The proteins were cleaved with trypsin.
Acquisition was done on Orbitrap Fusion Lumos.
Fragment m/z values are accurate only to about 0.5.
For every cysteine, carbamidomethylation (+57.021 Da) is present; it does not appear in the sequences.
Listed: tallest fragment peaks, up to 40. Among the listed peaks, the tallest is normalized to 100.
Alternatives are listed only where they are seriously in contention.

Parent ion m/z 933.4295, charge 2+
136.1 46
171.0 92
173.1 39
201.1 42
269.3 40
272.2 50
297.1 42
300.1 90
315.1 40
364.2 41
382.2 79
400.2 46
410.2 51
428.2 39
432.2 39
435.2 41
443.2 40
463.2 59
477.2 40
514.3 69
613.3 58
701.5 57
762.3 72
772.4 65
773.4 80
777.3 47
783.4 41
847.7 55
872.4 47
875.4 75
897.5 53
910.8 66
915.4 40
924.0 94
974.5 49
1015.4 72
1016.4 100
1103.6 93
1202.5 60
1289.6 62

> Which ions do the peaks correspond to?
y4 (432.2); y7 (762.3); y8 (875.4); y9 (974.5); y10 (1103.6); y11 (1202.5); b4 (435.2)

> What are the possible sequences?
TMSDQTVEVLNTDAEGR (confident)

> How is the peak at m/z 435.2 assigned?
You are looking at b4 at m/z 435.2, which corresponds to the first 4 residues (TMSD), charge 1+.